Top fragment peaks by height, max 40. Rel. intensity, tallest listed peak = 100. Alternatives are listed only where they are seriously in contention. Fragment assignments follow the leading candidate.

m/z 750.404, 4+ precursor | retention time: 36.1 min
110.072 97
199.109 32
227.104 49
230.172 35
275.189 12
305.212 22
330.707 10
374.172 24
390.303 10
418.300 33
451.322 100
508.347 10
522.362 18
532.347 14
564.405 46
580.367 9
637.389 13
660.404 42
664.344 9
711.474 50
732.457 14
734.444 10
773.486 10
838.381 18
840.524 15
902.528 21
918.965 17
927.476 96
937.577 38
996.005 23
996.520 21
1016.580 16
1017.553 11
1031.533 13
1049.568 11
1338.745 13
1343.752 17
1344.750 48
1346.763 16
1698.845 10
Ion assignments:
- 110.07: immonium H
- 199.11: PE-CO internal
- 227.10: PE internal
- 374.17: PEF internal
- 390.30: a(1)
- 418.30: b(1)
- 451.32: y(1)
- 532.35: b(2)
- 564.41: y(2)
- 660.40: b(3)
- 664.34: b(14)^3
- 711.47: y(3)
- 773.49: b(4)
- 840.52: y(4)
- 902.53: b(5)
- 918.97: b(13)-NH3^2
- 927.48: b(13)^2
- 937.58: y(5)
- 996.01: b(14)^2
- 1016.58: b(6)
- 1031.53: b(15)^2
- 1338.75: b(9)
Possible identities:
1. [+304.2071]-LNQLENPPQRDEDHAPEFIK[+304.2071] (99%)
PTMs: a TMTpro tag on the N-terminus and a TMTpro tag on K20; Formula: C120[13C]14H210N32[15N]4O41; Monoisotopic mass: 2997.5805 Da; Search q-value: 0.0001; Precursor neutral mass: 2997.587 Da

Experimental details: Organism(s): Mus musculus. Sample conditions: material: medial prefrontal cortex. Digestion enzyme: trypsin. Source instrument: Orbitrap Fusion Lumos.